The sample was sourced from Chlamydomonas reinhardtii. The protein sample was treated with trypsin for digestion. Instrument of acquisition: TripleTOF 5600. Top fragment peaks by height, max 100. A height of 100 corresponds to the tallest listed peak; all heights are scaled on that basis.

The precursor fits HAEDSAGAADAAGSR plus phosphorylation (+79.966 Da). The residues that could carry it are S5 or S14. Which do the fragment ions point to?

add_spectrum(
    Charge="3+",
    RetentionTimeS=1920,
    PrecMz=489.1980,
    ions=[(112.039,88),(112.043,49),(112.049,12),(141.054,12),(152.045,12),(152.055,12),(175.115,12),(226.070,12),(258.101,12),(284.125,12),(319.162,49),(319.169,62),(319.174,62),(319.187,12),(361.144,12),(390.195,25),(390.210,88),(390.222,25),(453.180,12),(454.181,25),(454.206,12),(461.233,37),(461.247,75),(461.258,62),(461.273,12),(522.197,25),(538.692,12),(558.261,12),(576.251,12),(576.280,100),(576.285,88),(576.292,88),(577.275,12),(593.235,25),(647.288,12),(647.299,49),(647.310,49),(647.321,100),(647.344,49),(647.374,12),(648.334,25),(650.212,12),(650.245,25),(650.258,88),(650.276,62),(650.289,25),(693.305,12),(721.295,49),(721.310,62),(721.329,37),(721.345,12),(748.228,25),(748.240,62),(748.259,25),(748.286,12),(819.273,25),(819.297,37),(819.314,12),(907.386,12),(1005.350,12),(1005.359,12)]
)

With the modification on S5 there is a fit to y4 at 390.210, y5 at 461.247 and y6 at 576.280; with it on S14 there is not. It sits on S5: HAEDS[+79.9663]AGAADAAGSR.

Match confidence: 0.99
Assignments:
319.17: y3
390.21: y4
461.25: y5
576.28: y6
647.31: y7
453.18: b4
748.23: b7
819.27: b8
1005.35: b10
538.69: b11^2
558.26: y6-H2O
522.20: b5-H3PO4
593.24: b6-H3PO4
650.26: b7-H3PO4
721.30: b8-H3PO4
361.14: b8-H3PO4^2
454.18: b10-H3PO4^2